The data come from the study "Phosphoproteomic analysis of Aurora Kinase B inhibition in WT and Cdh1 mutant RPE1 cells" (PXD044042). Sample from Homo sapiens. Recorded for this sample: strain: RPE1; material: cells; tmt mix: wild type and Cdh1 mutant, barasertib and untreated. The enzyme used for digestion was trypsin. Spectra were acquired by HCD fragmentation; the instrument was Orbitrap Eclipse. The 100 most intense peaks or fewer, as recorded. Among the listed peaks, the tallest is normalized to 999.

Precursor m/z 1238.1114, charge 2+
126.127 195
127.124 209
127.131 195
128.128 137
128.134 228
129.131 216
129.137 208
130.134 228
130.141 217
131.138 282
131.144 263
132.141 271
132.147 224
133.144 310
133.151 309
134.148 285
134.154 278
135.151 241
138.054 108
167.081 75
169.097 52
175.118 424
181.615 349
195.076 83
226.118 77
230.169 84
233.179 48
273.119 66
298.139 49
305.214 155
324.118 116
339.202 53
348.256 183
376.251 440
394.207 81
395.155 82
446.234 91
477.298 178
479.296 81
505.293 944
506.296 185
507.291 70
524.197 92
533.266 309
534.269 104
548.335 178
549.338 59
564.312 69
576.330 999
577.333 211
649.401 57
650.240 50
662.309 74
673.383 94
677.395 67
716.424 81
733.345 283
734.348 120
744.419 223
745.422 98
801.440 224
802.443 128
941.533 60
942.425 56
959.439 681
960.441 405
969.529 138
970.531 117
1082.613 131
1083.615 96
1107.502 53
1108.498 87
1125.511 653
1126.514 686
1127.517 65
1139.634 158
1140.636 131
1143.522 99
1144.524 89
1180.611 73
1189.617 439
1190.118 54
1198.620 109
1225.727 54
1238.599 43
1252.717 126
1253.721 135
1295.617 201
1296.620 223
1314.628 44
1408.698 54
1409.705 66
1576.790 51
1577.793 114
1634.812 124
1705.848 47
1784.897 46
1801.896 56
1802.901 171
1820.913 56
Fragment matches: 175.12 [y1 +R], 446.23 [y4 +GVD], 533.27 [y5 +S], 662.31 [y6 +E], 733.35 [y7 +A], 959.44 [y9 +PE], 376.25 [b1 +[+304.2071]-A], 505.29 [b2 +E], 576.33 [b3 +A], 673.38 [b4 +P], 744.42 [b5 +A], 801.44 [b6 +G], 969.53 [b8 +PA], 1082.61 [b9 +L], 1139.63 [b10 +G], 1252.72 [b11 +L], 273.12 [y2-NH3], 1125.51 [y11-H3PO4], 1295.62 [y13-H3PO4], 1408.70 [y14-H3PO4], 1576.79 [y16-H3PO4], 1801.90 [y19-H3PO4], 348.26 [a1], 477.30 [a2], 548.34 [a3], 716.42 [a5], 941.53 [a8], 169.10 [internal-AP], 226.12 [internal-PAG], 298.14 [internal-EAP], 339.20 [internal-GPAL], 394.21 [internal-PAGPA], 507.29 [internal-PAGPAL], 549.34 [internal-PALGLP], 305.21 [intact tag], 126.13 [tag reporter], 127.12 [tag reporter], 127.13 [tag reporter], 128.13 [tag reporter], 128.13 [tag reporter], 129.13 [tag reporter], 129.14 [tag reporter], 130.13 [tag reporter], 130.14 [tag reporter], 131.14 [tag reporter], 131.14 [tag reporter], 132.14 [tag reporter], 132.15 [tag reporter], 133.14 [tag reporter], 133.15 [tag reporter], 134.15 [tag reporter], 134.15 [tag reporter], 135.15 [tag reporter], 506.30 [b2 13C], 534.27 [y5 13C], 577.33 [b3 13C], 734.35 [y7 13C], 745.42 [b5 13C], 802.44 [b6 13C], 960.44 [y9 13C], 970.53 [b8 13C], 1083.62 [b9 13C], 1126.51 [y11-H3PO4 13C], 1127.52 [y11-H3PO4 13C2], 1140.64 [b10 13C], 1253.72 [b11 13C], 1296.62 [y13-H3PO4 13C], 1409.71 [y14-H3PO4 13C]
Ranking:
1. [+304.2071]-AEAPAGPALGLPS[+79.9663]PEAESGVDR	near certain
Modified residues: a TMTpro tag on the N-terminus and phosphorylation on S13
Chemical formula: C97[13C]7H169N26[15N]2O39P
Theoretical neutral mass: 2474.2015 Da
Explained intensity: 83%
Cleavages seen: 16 of 21
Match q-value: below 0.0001
Protein: Nuclear cap-binding protein subunit 3 (NCBP3, Q53F19)
Position in protein: 13-34
Order taken from the database: P7-A8, P12-S13, P14-E15, G19-D21